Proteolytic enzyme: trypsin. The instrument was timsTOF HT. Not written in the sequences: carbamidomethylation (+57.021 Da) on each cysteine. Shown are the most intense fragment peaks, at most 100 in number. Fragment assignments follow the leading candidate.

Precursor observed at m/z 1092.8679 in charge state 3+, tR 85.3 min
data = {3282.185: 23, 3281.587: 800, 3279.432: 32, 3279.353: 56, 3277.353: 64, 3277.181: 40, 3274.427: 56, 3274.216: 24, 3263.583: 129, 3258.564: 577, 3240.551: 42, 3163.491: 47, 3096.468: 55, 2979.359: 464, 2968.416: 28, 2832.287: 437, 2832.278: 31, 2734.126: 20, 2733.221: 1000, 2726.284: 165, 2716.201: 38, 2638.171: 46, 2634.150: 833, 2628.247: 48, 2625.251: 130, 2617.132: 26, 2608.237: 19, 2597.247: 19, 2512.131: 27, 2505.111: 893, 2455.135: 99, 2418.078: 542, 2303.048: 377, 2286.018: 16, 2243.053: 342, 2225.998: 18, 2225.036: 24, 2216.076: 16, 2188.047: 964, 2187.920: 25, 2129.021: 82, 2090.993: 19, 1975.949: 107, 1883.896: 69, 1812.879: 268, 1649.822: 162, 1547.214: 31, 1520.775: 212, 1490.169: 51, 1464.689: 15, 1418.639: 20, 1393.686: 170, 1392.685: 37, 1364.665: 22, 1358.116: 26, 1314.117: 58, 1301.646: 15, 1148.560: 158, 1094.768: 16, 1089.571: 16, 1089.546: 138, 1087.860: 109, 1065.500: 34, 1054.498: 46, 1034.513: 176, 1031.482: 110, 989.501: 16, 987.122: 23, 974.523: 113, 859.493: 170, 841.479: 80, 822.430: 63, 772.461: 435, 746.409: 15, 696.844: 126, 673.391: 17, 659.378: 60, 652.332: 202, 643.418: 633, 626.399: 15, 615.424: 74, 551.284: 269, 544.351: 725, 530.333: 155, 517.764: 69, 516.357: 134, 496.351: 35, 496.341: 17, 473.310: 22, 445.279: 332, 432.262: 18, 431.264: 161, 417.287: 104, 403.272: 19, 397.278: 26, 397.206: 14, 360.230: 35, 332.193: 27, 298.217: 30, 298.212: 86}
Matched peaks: 397.206 y3 | 551.284 y5 | 652.332 y6 | 822.430 y8 | 1034.513 y10 | 517.764 y10(2+) | 1148.560 y11 | 1392.685 y13 | 696.844 y13(2+) | 1520.775 y14 | 1649.822 y15 | 1812.879 y16 | 1975.949 y17 | 2090.993 y18 | 2188.047 y19 | 2303.048 y20 | 2418.078 y21 | 2505.111 y22 | 2634.150 y23 | 2733.221 y24 | 2832.287 y25 | 2979.359 y26 | 1490.169 y26(2+) | 1031.482 y27(3+) | 3163.491 y28 | 298.212 b3 | 445.279 b4 | 544.351 b5 | 643.418 b6 | 772.461 b7 | 859.493 b8 | 974.523 b9 | 1089.546 b10 | 1464.689 b13 | 2129.021 b18 | 2243.053 b19 | 2455.135 b21 | 2512.131 b22 | 2625.251 b23 | 2726.284 b24 | 2286.018 y20-17 | 2617.132 y23-17 | 2716.201 y24-17 | 1358.116 y24-18(2+) | 841.479 b8-18 | 2225.036 b19-18 | 2608.237 b23-17 | 417.287 a4 | 516.357 a5 | 615.424 a6 | 2597.247 a23 | 360.230 internal LFV | 431.264 internal ALFV
Proposed sequence: IALFVVESDDPDYYEKPFNPDGITPGSYK
Confidence: firm, 99%
Could also be: none
Share of listed intensity explained: 79%
Cleavages seen: 23 of 28
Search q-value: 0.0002
From protein: Uncharacterized protein (A0A6M4B9T0)
Precursor neutral mass: 3275.582 Da
Stretches of unproven order: P17-F18, P20-D21, P25-G26, S27-K29